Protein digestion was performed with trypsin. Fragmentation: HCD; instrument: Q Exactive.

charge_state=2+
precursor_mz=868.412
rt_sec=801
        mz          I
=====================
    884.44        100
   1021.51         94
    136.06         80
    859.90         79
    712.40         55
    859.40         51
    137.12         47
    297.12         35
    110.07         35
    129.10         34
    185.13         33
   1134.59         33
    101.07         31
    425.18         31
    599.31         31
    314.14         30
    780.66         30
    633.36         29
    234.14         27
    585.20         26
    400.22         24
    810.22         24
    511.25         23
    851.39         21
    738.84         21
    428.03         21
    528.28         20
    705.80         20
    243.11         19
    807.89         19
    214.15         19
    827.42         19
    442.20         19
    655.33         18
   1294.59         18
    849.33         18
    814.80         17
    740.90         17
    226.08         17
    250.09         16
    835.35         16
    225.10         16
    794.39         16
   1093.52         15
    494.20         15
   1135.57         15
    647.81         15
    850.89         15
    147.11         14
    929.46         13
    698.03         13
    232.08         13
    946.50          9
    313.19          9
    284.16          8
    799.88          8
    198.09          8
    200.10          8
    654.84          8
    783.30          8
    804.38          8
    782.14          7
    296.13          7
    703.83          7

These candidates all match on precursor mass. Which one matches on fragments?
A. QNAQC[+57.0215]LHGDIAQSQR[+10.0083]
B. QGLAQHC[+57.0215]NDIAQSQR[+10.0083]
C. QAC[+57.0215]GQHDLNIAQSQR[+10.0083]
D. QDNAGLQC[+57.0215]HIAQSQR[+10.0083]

The peptide is QNAQC[+57.0215]LHGDIAQSQR[+10.0083] (A). Matching the b and y ions to the spectrum gives 16 for A, 8 for B, 8 for C and 7 for D.

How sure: near certain, 99%
Fragment annotation:
y8: 884.44
y9: 1021.51
p-NH3^2+: 859.90
y6: 712.40
p-H2O^2+: 859.40
b3-NH3: 297.12
immonium H: 110.07
y1: 185.13
y10: 1134.59
a1: 101.07
b4-NH3: 425.18
y5: 599.31
b3: 314.14
b5-NH3: 585.20
y3: 400.22
y9^2+: 511.25
y13-NH3^2+: 738.84
y4: 528.28
b2: 243.11
y7: 827.42
b4: 442.20
b2-NH3: 226.08
b7-NH3: 835.35
b2-H2O: 225.10
y11^2+: 647.81
y2: 313.19
AQ internal: 200.10
y14^2+: 804.38
b3-H2O: 296.13